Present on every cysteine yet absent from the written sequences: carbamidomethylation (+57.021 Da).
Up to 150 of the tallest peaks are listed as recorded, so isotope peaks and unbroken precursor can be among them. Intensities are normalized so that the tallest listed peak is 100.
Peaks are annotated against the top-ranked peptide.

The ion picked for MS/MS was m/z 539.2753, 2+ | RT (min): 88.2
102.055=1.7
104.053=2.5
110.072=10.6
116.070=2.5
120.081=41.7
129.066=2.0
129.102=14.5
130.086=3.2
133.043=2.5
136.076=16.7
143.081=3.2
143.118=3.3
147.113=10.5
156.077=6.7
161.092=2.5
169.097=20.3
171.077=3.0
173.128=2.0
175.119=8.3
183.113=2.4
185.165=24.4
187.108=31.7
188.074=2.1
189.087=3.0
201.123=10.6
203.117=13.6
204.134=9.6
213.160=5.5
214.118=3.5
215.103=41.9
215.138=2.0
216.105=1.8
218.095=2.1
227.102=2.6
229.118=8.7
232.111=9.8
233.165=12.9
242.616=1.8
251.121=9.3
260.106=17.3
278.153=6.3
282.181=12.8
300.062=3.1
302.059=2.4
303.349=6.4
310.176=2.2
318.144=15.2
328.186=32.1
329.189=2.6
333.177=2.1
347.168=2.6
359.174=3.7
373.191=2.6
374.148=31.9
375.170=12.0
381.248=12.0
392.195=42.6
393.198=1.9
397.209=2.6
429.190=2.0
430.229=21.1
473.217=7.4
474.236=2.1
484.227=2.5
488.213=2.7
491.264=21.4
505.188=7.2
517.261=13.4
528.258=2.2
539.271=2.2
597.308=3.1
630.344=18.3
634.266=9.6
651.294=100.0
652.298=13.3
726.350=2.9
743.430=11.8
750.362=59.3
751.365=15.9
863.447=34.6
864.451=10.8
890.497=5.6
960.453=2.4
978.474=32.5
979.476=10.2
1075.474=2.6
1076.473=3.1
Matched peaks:
104.053 immonium M
129.102 y1-H2O
130.086 y1-NH3
133.043 immonium C(cam)
147.113 y1
185.165 internal-LV-CO
187.108 a2
201.123 internal-DL-CO
213.160 internal-LV
214.118 internal-VN
215.103 b2
216.105 b2 isotope
229.118 internal-DL
232.111 internal-VC-CO
260.106 internal-VC
278.153 y2
310.176 b3-H2O
328.186 b3
329.189 b3 isotope
359.174 internal-VCV
373.191 internal-LVC
374.148 internal-CVN
375.170 y3-NH3
392.195 y3
393.198 y3 isotope
473.217 internal-VCVN
474.236 y4-NH3
488.213 internal-DLVC
491.264 y4
505.188 internal-CVNM
539.271 prec++
634.266 y5-NH3
651.294 y5
652.298 y5 isotope
750.362 y6
751.365 y6 isotope
863.447 y7
864.451 y7 isotope
978.474 y8
979.476 y8 isotope
Best match: VDLVCVNMK [99%]
Mods: only the fixed ones
Molecular formula: C45H80N12O14S2
Error: +0.2 ppm
Matched intensity: 66%
Backbone bonds with an ion: 8 of 8
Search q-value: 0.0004
Precursor neutral mass: 1076.536 Da
Order not shown by the fragments: none

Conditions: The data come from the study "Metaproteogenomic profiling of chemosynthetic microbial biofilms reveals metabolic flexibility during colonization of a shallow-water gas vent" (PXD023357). Proteins were digested with trypsin.